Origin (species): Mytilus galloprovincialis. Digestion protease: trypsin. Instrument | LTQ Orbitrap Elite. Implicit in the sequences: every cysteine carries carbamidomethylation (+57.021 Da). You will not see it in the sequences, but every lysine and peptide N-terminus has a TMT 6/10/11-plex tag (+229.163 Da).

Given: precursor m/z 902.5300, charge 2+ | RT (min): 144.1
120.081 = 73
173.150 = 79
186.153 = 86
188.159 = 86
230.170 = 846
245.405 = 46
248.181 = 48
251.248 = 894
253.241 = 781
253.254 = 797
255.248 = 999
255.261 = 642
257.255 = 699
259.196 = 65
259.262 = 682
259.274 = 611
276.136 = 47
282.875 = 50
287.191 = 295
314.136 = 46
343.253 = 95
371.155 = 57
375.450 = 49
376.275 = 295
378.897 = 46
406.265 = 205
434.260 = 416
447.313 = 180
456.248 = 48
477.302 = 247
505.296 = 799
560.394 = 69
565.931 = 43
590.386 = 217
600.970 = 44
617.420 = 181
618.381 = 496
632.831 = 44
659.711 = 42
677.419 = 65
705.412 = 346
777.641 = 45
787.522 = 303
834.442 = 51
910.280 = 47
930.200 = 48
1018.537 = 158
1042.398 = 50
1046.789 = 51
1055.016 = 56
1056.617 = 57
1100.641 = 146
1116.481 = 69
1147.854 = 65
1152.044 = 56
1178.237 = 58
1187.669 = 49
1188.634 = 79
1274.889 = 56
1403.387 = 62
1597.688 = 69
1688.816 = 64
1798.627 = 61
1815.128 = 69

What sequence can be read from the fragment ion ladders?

Precursor m/z = 902.5300, charge = 2+, neutral mass = 1803.045 Da.

Series: y; read from: C-terminus; start: water plus a proton (19.018):
y1 376.275: +357.257 = K(+229.16)
y2 447.313: +71.038 = A
y3 560.394: +113.081 = L/I
y4 617.420: +57.026 = G
y6 787.522: +170.102 = maybe A + V, or G + L/I; order not shown
From the final y ion to the whole peptide (MH+): 1016.53 = an unresolved gap

Here is the b series, read from the N-terminus and starting from a proton (1.007):
b1 287.191: +286.184 = G with the terminal +229.16
b2 434.260: +147.069 = F
b3 505.296: +71.036 = A
b4 618.381: +113.085 = L/I
b5 705.412: +87.031 = S
b? 1187.669: +482.257 = an unresolved gap

From b 705.412, y 787.522 and the neutral mass: 312.13 = an unresolved gap

Combined: GFALS(312.13 Da)(170.102 Da)GLAK. These steps give only the mass of each gap. L stands for leucine or isoleucine, which have the same mass.

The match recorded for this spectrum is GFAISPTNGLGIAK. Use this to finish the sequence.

PTN accounts for the 312.13 gap (calc. 312.143).
GL accounts for the 170.102 gap (calc. 170.106).
Whole peptide: calculated 1803.066 Da, measured 1803.045.

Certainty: high
Peaks accounted for: 230.170 is cleaved tag, 505.296 is b3, 618.381 is b4, 434.260 is b2, 705.412 is b5, 787.522 is y6, 287.191 is b1, 376.275 is y1, 477.302 is a3, 590.386 is a4, 406.265 is a2, 617.420 is y4, 447.313 is y2, 120.081 is F immonium, 560.394 is y3, 677.419 is a5, 259.196 is a1, 1187.669 is b10